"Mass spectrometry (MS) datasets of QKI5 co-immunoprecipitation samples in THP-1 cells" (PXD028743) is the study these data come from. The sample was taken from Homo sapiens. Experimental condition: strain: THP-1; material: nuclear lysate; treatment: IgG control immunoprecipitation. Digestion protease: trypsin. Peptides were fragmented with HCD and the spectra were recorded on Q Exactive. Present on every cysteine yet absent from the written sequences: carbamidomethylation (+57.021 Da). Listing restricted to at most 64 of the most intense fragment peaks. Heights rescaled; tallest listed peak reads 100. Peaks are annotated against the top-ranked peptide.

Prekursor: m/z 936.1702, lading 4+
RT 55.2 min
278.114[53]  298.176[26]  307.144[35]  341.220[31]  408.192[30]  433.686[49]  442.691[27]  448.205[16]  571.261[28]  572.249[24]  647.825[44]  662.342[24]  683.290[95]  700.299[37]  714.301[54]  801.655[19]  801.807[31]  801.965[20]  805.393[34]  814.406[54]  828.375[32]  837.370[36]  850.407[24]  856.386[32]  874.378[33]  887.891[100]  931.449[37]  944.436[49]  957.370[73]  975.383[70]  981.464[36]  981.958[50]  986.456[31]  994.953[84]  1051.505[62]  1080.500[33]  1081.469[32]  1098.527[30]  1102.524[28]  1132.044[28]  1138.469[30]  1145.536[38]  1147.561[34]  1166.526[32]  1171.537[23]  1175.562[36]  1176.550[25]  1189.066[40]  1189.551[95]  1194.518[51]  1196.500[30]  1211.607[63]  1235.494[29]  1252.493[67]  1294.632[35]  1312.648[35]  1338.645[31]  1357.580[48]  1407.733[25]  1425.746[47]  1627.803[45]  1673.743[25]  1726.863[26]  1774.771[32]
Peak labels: 307.144 -> y2 +CK, 408.192 -> y3 +T, 571.261 -> y4 +Y, 700.299 -> y5 +E, 856.386 -> y6 +K[Formyl], 1194.518 -> y9 +NSH, 1357.580 -> y10 +Y, 1673.743 -> y13 +STQ, 837.370 -> y13 2+, 1774.771 -> y14 +T, 887.891 -> y14 2+, 944.436 -> y15 2+ +L, 994.953 -> y16 2+ +T, 1051.505 -> y17 2+ +L, 1145.536 -> y19 2+ +ST, 1189.066 -> y20 2+ +S, 714.301 -> b7, 975.383 -> b9 +CT, 1138.469 -> b10 +Y, 1252.493 -> b11 +N, 828.375 -> y13-H2O 2+, 986.456 -> y16-NH3 2+, 957.370 -> b9-H2O, 278.114 -> internal YN
Peptide call: TPQNSADCTYNLSSTLTLTSTQYNSHK[Formyl]EYTCK
Est. probability: 85%
Modified residues: formylation on K27 | Molecular formula: C156H241N43O60S2 | Monoisotopic mass: 3740.6570 Da | Stretches of unproven order: T1-D7, C8-T9, S14-T15, S20-Q22, N24-H26, C31-K32